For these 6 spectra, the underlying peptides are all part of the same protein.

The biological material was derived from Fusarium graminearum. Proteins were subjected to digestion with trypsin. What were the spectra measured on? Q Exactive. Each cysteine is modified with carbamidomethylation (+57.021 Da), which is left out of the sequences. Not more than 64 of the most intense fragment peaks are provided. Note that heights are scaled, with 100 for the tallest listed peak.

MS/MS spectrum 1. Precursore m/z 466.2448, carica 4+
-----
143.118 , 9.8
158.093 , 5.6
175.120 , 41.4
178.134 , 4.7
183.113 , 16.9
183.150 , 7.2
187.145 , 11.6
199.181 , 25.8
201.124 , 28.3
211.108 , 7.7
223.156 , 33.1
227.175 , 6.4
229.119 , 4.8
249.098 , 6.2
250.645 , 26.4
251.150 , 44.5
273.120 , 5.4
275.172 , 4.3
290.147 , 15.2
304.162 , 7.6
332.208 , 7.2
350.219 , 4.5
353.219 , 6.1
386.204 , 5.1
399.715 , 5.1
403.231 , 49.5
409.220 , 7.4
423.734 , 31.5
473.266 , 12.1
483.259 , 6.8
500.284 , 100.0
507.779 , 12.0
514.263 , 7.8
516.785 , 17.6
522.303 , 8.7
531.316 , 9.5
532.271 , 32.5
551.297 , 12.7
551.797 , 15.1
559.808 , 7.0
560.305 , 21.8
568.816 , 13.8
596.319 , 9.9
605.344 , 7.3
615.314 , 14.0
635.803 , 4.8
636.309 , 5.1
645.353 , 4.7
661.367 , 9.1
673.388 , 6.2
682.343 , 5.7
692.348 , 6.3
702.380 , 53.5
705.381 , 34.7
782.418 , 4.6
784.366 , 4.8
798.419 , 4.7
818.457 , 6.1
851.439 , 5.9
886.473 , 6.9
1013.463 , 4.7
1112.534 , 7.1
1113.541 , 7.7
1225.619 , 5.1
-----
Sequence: HLVQRPDVSSQDPLDR
Certainty: secure
Fragment ions:
-----
143.118 , 9.8 [?]
158.093 , 5.6 [y(1)-NH3]
175.120 , 41.4 [y(1)]
178.134 , 4.7 [?]
183.113 , 16.9 [?]
183.150 , 7.2 [?]
187.145 , 11.6 [?]
199.181 , 25.8 [?]
201.124 , 28.3 [internal LD-CO]
211.108 , 7.7 [?]
223.156 , 33.1 [a(2)]
227.175 , 6.4 [?]
229.119 , 4.8 [internal LD]
249.098 , 6.2 [?]
250.645 , 26.4 [y(4)++]
251.150 , 44.5 [b(2)]
273.120 , 5.4 [y(2)-NH3]
275.172 , 4.3 [?]
290.147 , 15.2 [y(2)]
304.162 , 7.6 [?]
332.208 , 7.2 [b(3)-H2O]
350.219 , 4.5 [b(3)]
353.219 , 6.1 [?]
386.204 , 5.1 [y(3)-NH3]
399.715 , 5.1 [?]
403.231 , 49.5 [y(3)]
409.220 , 7.4 [?]
423.734 , 31.5 [b(7)++]
473.266 , 12.1 [b(8)++]
483.259 , 6.8 [y(4)-NH3]
500.284 , 100.0 [y(4)]
507.779 , 12.0 [b(9)-H2O++]
514.263 , 7.8 [?]
516.785 , 17.6 [b(9)++]
522.303 , 8.7 [?]
531.316 , 9.5 [?]
532.271 , 32.5 [?]
551.297 , 12.7 [b(10)-H2O++]
551.797 , 15.1 [b(10)-H2O++ isotope]
559.808 , 7.0 [?]
560.305 , 21.8 [b(10)++]
568.816 , 13.8 [?]
596.319 , 9.9 [?]
605.344 , 7.3 [?]
615.314 , 14.0 [y(5)]
635.803 , 4.8 [?]
636.309 , 5.1 [?]
645.353 , 4.7 [?]
661.367 , 9.1 [?]
673.388 , 6.2 [?]
682.343 , 5.7 [?]
692.348 , 6.3 [?]
702.380 , 53.5 [?]
705.381 , 34.7 [?]
782.418 , 4.6 [?]
784.366 , 4.8 [?]
798.419 , 4.7 [?]
818.457 , 6.1 [?]
851.439 , 5.9 [?]
886.473 , 6.9 [?]
1013.463 , 4.7 [?]
1112.534 , 7.1 [?]
1113.541 , 7.7 [?]
1225.619 , 5.1 [?]
-----

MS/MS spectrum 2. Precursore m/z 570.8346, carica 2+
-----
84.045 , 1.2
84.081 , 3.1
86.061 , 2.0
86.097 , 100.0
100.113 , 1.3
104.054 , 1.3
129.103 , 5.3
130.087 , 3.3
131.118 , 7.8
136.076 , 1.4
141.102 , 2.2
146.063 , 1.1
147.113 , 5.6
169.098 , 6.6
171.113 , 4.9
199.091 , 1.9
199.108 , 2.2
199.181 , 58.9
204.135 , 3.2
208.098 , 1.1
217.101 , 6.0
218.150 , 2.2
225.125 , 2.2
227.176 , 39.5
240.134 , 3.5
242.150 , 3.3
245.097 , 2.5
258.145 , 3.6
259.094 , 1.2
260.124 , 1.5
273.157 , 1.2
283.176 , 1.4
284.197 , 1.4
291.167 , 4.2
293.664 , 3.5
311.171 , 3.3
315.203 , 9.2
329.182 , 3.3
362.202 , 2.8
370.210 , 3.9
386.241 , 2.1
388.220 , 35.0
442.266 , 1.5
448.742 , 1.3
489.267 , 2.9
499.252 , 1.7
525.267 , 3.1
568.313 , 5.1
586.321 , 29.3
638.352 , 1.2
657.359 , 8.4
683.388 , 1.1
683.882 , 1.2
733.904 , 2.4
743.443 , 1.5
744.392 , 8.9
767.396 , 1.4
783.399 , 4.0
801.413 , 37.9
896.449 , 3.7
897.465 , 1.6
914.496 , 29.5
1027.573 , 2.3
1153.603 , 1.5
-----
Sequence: ILIGSAPTPSGK
Certainty: secure
Fragment ions:
-----
84.045 , 1.2 [?]
84.081 , 3.1 [imm(K-NH3)]
86.061 , 2.0 [?]
86.097 , 100.0 [imm(L/I)]
100.113 , 1.3 [?]
104.054 , 1.3 [?]
129.103 , 5.3 [y(1)-H2O]
130.087 , 3.3 [y(1)-NH3]
131.118 , 7.8 [?]
136.076 , 1.4 [?]
141.102 , 2.2 [internal AP-CO]
146.063 , 1.1 [?]
147.113 , 5.6 [y(1)]
169.098 , 6.6 [internal AP]
171.113 , 4.9 [internal IG]
199.091 , 1.9 [?]
199.108 , 2.2 [internal PT]
199.181 , 58.9 [a(2)]
204.135 , 3.2 [y(2)]
208.098 , 1.1 [?]
217.101 , 6.0 [?]
218.150 , 2.2 [?]
225.125 , 2.2 [?]
227.176 , 39.5 [b(2)]
240.134 , 3.5 [internal IGS-H2O]
242.150 , 3.3 [?]
245.097 , 2.5 [?]
258.145 , 3.6 [internal IGS]
259.094 , 1.2 [?]
260.124 , 1.5 [?]
273.157 , 1.2 [y(3)-H2O]
283.176 , 1.4 [?]
284.197 , 1.4 [internal LIG]
291.167 , 4.2 [y(3)]
293.664 , 3.5 [y(6)++]
311.171 , 3.3 [?]
315.203 , 9.2 [?]
329.182 , 3.3 [y(7)++]
362.202 , 2.8 [?]
370.210 , 3.9 [y(4)-H2O]
386.241 , 2.1 [?]
388.220 , 35.0 [y(4)]
442.266 , 1.5 [?]
448.742 , 1.3 [y(10)-H2O++]
489.267 , 2.9 [y(5)]
499.252 , 1.7 [?]
525.267 , 3.1 [?]
568.313 , 5.1 [y(6)-H2O]
586.321 , 29.3 [y(6)]
638.352 , 1.2 [?]
657.359 , 8.4 [y(7)]
683.388 , 1.1 [?]
683.882 , 1.2 [?]
733.904 , 2.4 [?]
743.443 , 1.5 [?]
744.392 , 8.9 [y(8)]
767.396 , 1.4 [?]
783.399 , 4.0 [y(9)-H2O]
801.413 , 37.9 [y(9)]
896.449 , 3.7 [?]
897.465 , 1.6 [y(10)-NH3]
914.496 , 29.5 [y(10)]
1027.573 , 2.3 [y(11)]
1153.603 , 1.5 [?]
-----

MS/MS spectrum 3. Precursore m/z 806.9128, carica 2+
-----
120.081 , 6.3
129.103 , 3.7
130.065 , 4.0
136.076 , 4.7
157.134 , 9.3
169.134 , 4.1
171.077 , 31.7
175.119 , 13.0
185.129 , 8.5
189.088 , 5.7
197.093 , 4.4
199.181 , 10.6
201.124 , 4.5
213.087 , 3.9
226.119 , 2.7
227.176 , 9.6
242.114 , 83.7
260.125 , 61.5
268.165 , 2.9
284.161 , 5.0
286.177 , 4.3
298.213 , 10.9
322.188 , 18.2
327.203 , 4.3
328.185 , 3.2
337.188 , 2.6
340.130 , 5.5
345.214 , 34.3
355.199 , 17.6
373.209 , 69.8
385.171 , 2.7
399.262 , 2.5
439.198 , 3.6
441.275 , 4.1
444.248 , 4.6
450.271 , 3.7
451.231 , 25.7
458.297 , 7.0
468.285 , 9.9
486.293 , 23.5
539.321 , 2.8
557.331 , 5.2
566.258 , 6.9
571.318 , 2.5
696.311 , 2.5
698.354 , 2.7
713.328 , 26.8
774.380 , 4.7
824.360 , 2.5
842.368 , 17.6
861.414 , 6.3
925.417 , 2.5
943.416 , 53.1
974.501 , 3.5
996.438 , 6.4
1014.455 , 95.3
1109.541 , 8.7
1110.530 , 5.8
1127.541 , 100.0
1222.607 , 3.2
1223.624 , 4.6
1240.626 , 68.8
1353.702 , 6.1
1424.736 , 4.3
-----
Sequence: STAIIIATEFDEFR
Certainty: secure
Fragment ions:
-----
120.081 , 6.3 [imm(F)]
129.103 , 3.7 [?]
130.065 , 4.0 [?]
136.076 , 4.7 [?]
157.134 , 9.3 [internal AI-CO]
169.134 , 4.1 [?]
171.077 , 31.7 [b(2)-H2O]
175.119 , 13.0 [y(1)]
185.129 , 8.5 [internal AI]
189.088 , 5.7 [b(2)]
197.093 , 4.4 [?]
199.181 , 10.6 [internal II-CO]
201.124 , 4.5 [?]
213.087 , 3.9 [?]
226.119 , 2.7 [?]
227.176 , 9.6 [internal II]
242.114 , 83.7 [b(3)-H2O]
260.125 , 61.5 [b(3)]
268.165 , 2.9 [internal TAI-H2O]
284.161 , 5.0 [?]
286.177 , 4.3 [internal TAI]
298.213 , 10.9 [internal AII]
322.188 , 18.2 [y(2)]
327.203 , 4.3 [?]
328.185 , 3.2 [?]
337.188 , 2.6 [?]
340.130 , 5.5 [?]
345.214 , 34.3 [a(4)]
355.199 , 17.6 [b(4)-H2O]
373.209 , 69.8 [b(4)]
385.171 , 2.7 [?]
399.262 , 2.5 [internal TAII]
439.198 , 3.6 [?]
441.275 , 4.1 [?]
444.248 , 4.6 [?]
450.271 , 3.7 [?]
451.231 , 25.7 [y(3)]
458.297 , 7.0 [a(5)]
468.285 , 9.9 [b(5)-H2O]
486.293 , 23.5 [b(5)]
539.321 , 2.8 [?]
557.331 , 5.2 [?]
566.258 , 6.9 [y(4)]
571.318 , 2.5 [?]
696.311 , 2.5 [?]
698.354 , 2.7 [?]
713.328 , 26.8 [y(5)]
774.380 , 4.7 [?]
824.360 , 2.5 [y(6)-H2O]
842.368 , 17.6 [y(6)]
861.414 , 6.3 [?]
925.417 , 2.5 [?]
943.416 , 53.1 [y(7)]
974.501 , 3.5 [?]
996.438 , 6.4 [y(8)-H2O]
1014.455 , 95.3 [y(8)]
1109.541 , 8.7 [?]
1110.530 , 5.8 [?]
1127.541 , 100.0 [y(9)]
1222.607 , 3.2 [y(10)-H2O]
1223.624 , 4.6 [?]
1240.626 , 68.8 [y(10)]
1353.702 , 6.1 [y(11)]
1424.736 , 4.3 [y(12)]
-----

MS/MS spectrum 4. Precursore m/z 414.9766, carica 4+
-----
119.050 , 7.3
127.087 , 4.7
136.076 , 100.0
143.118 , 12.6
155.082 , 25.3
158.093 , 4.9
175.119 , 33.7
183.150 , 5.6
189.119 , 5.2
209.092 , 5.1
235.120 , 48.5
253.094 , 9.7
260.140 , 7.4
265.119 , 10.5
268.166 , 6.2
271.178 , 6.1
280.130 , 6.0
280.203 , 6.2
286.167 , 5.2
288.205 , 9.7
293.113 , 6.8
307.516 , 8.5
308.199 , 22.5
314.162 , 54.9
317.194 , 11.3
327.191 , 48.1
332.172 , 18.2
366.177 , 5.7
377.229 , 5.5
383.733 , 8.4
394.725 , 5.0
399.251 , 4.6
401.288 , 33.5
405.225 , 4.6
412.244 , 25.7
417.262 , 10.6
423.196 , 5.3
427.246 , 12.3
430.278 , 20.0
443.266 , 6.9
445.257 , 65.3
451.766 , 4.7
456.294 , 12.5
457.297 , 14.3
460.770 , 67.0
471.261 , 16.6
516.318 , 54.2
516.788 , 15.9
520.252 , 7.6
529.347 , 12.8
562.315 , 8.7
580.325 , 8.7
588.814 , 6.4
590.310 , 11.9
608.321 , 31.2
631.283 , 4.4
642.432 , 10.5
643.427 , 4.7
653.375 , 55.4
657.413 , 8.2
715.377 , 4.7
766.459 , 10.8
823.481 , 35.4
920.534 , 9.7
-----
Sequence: HPPIYEPGLHDIIR
Certainty: secure
Fragment ions:
-----
119.050 , 7.3 [?]
127.087 , 4.7 [internal PG-CO]
136.076 , 100.0 [imm(Y)]
143.118 , 12.6 [?]
155.082 , 25.3 [internal PG]
158.093 , 4.9 [y(1)-NH3]
175.119 , 33.7 [y(1)]
183.150 , 5.6 [?]
189.119 , 5.2 [?]
209.092 , 5.1 [?]
235.120 , 48.5 [b(2)]
253.094 , 9.7 [internal HD]
260.140 , 7.4 [?]
265.119 , 10.5 [internal YE-CO]
268.166 , 6.2 [internal PGL]
271.178 , 6.1 [y(2)-NH3]
280.130 , 6.0 [?]
280.203 , 6.2 [?]
286.167 , 5.2 [?]
288.205 , 9.7 [y(2)]
293.113 , 6.8 [internal YE]
307.516 , 8.5 [y(8)+++]
308.199 , 22.5 [internal PPI]
314.162 , 54.9 [b(3)-H2O]
317.194 , 11.3 [?]
327.191 , 48.1 [y(5)++]
332.172 , 18.2 [b(3)]
366.177 , 5.7 [internal LHD]
377.229 , 5.5 [?]
383.733 , 8.4 [y(6)++]
394.725 , 5.0 [?]
399.251 , 4.6 [?]
401.288 , 33.5 [y(3)]
405.225 , 4.6 [internal PGLH]
412.244 , 25.7 [y(7)++]
417.262 , 10.6 [a(4)]
423.196 , 5.3 [internal GLHD]
427.246 , 12.3 [b(4)-H2O]
430.278 , 20.0 [?]
443.266 , 6.9 [?]
445.257 , 65.3 [b(4)]
451.766 , 4.7 [y(8)-H2O++]
456.294 , 12.5 [?]
457.297 , 14.3 [?]
460.770 , 67.0 [y(8)++]
471.261 , 16.6 [internal PPIY]
516.318 , 54.2 [y(4)]
516.788 , 15.9 [?]
520.252 , 7.6 [internal PGLHD]
529.347 , 12.8 [?]
562.315 , 8.7 [?]
580.325 , 8.7 [a(5)]
588.814 , 6.4 [?]
590.310 , 11.9 [b(5)-H2O]
608.321 , 31.2 [b(5)]
631.283 , 4.4 [?]
642.432 , 10.5 [?]
643.427 , 4.7 [?]
653.375 , 55.4 [y(5)]
657.413 , 8.2 [?]
715.377 , 4.7 [?]
766.459 , 10.8 [y(6)]
823.481 , 35.4 [y(7)]
920.534 , 9.7 [y(8)]
-----

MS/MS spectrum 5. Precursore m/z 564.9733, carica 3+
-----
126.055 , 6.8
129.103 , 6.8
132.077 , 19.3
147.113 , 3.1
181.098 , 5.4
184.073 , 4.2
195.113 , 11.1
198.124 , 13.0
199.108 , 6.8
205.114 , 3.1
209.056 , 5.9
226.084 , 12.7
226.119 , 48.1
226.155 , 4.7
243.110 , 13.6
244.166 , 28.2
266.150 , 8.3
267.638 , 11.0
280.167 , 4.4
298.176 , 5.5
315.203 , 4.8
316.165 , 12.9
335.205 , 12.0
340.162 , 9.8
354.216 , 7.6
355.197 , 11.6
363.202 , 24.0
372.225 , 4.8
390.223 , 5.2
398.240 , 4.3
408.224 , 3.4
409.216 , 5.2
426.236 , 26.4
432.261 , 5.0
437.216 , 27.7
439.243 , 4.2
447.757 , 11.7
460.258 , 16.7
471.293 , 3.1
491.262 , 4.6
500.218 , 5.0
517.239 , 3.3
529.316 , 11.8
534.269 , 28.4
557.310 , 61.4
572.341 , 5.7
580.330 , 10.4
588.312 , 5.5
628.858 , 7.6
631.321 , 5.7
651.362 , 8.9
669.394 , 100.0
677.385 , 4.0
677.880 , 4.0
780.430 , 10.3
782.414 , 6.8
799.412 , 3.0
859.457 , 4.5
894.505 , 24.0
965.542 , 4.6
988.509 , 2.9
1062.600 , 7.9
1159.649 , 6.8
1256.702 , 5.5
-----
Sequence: NQPPPPPAPQPTVQPK
Certainty: secure
Fragment ions:
-----
126.055 , 6.8 [?]
129.103 , 6.8 [y(1)-H2O]
132.077 , 19.3 [?]
147.113 , 3.1 [y(1)]
181.098 , 5.4 [internal PT-H2O]
184.073 , 4.2 [?]
195.113 , 11.1 [internal PP]
198.124 , 13.0 [internal QP-CO]
199.108 , 6.8 [internal PT]
205.114 , 3.1 [?]
209.056 , 5.9 [?]
226.084 , 12.7 [b(2)-NH3]
226.119 , 48.1 [internal QP]
226.155 , 4.7 [y(2)-H2O]
243.110 , 13.6 [b(2)]
244.166 , 28.2 [y(2)]
266.150 , 8.3 [internal PPA]
267.638 , 11.0 [?]
280.167 , 4.4 [internal PTV-H2O]
298.176 , 5.5 [internal PTV]
315.203 , 4.8 [?]
316.165 , 12.9 [?]
335.205 , 12.0 [y(6)++]
340.162 , 9.8 [b(3)]
354.216 , 7.6 [y(3)-H2O]
355.197 , 11.6 [y(3)-NH3]
363.202 , 24.0 [internal PPPA]
372.225 , 4.8 [y(3)]
390.223 , 5.2 [y(7)-H2O++]
398.240 , 4.3 [?]
408.224 , 3.4 [?]
409.216 , 5.2 [?]
426.236 , 26.4 [internal QPTV]
432.261 , 5.0 [?]
437.216 , 27.7 [b(4)]
439.243 , 4.2 [y(8)-NH3++]
447.757 , 11.7 [y(8)++]
460.258 , 16.7 [internal PPPPA]
471.293 , 3.1 [y(4)]
491.262 , 4.6 [internal PPAPQ]
500.218 , 5.0 [?]
517.239 , 3.3 [b(5)-NH3]
529.316 , 11.8 [?]
534.269 , 28.4 [b(5)]
557.310 , 61.4 [internal PPPPPA]
572.341 , 5.7 [y(5)]
580.330 , 10.4 [y(11)++]
588.312 , 5.5 [internal PPPAPQ]
628.858 , 7.6 [y(12)++]
631.321 , 5.7 [b(6)]
651.362 , 8.9 [?]
669.394 , 100.0 [y(6)]
677.385 , 4.0 [y(13)++]
677.880 , 4.0 [?]
780.430 , 10.3 [y(7)-NH3]
782.414 , 6.8 [?]
799.412 , 3.0 [b(8)]
859.457 , 4.5 [?]
894.505 , 24.0 [y(8)]
965.542 , 4.6 [y(9)]
988.509 , 2.9 [?]
1062.600 , 7.9 [y(10)]
1159.649 , 6.8 [y(11)]
1256.702 , 5.5 [y(12)]
-----

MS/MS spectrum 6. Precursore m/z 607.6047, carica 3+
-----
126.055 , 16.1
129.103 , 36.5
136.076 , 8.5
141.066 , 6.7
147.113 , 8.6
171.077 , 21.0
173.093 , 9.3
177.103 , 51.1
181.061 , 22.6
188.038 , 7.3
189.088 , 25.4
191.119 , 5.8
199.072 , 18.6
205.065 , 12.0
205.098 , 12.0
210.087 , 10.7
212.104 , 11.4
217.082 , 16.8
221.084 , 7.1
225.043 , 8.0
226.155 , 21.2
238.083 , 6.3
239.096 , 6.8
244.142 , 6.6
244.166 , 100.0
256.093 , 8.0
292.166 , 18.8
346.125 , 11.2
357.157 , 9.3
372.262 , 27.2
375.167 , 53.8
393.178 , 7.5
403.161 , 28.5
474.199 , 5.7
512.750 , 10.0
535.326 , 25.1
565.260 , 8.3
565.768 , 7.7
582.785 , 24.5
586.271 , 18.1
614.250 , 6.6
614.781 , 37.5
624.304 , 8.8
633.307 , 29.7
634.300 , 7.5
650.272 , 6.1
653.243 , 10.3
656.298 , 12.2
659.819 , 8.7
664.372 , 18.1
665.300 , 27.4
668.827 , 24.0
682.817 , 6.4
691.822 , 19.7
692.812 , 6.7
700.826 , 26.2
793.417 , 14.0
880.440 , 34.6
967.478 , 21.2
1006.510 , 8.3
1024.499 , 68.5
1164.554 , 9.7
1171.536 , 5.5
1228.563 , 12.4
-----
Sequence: ESGFATGM[Oxidation]GSSEEYKPK
Certainty: secure
Fragment ions:
-----
126.055 , 16.1 [?]
129.103 , 36.5 [y(1)-H2O]
136.076 , 8.5 [imm(Y)]
141.066 , 6.7 [?]
147.113 , 8.6 [y(1)]
171.077 , 21.0 [?]
173.093 , 9.3 [internal AT]
177.103 , 51.1 [internal GF-CO]
181.061 , 22.6 [?]
188.038 , 7.3 [?]
189.088 , 25.4 [a(2)]
191.119 , 5.8 [?]
199.072 , 18.6 [b(2)-H2O]
205.065 , 12.0 [internal GM[Oxidation]]
205.098 , 12.0 [internal GF]
210.087 , 10.7 [?]
212.104 , 11.4 [?]
217.082 , 16.8 [b(2)]
221.084 , 7.1 [?]
225.043 , 8.0 [?]
226.155 , 21.2 [y(2)-H2O]
238.083 , 6.3 [?]
239.096 , 6.8 [?]
244.142 , 6.6 [?]
244.166 , 100.0 [y(2)]
256.093 , 8.0 [b(3)-H2O]
292.166 , 18.8 [internal YK]
346.125 , 11.2 [internal SEE]
357.157 , 9.3 [?]
372.262 , 27.2 [y(3)]
375.167 , 53.8 [?]
393.178 , 7.5 [?]
403.161 , 28.5 [b(4)-H2O]
474.199 , 5.7 [b(5)-H2O]
512.750 , 10.0 [y(9)++]
535.326 , 25.1 [y(4)]
565.260 , 8.3 [?]
565.768 , 7.7 [?]
582.785 , 24.5 [y(11)-CH4SO++]
586.271 , 18.1 [y(10)++]
614.250 , 6.6 [?]
614.781 , 37.5 [y(11)++]
624.304 , 8.8 [?]
633.307 , 29.7 [y(12)-CH4SO++]
634.300 , 7.5 [?]
650.272 , 6.1 [b(7)]
653.243 , 10.3 [?]
656.298 , 12.2 [y(12)-H2O++]
659.819 , 8.7 [?]
664.372 , 18.1 [y(5)]
665.300 , 27.4 [y(12)++]
668.827 , 24.0 [y(13)-CH4SO++]
682.817 , 6.4 [?]
691.822 , 19.7 [y(13)-H2O++]
692.812 , 6.7 [?]
700.826 , 26.2 [y(13)++]
793.417 , 14.0 [y(6)]
880.440 , 34.6 [y(7)]
967.478 , 21.2 [y(8)]
1006.510 , 8.3 [?]
1024.499 , 68.5 [y(9)]
1164.554 , 9.7 [y(11)-CH4SO]
1171.536 , 5.5 [y(10)]
1228.563 , 12.4 [y(11)]
-----

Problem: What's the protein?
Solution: UDP-glucose 6-dehydrogenase (FUG_LOCUS72710, A0A2H3GBE5, Gibberella zeae).

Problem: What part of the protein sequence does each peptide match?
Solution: HPPIYEPGLHDIIR (58-71), ILIGSAPTPSGK (217-228), STAIIIATEFDEFR (446-459), NQPPPPPAPQPTVQPK (460-475), HLVQRPDVSSQDPLDR (505-520), ESGFATGMGSSEEYKPK (542-558).

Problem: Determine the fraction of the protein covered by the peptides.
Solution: The coverage comes to 89 of 604 residues, or 15%.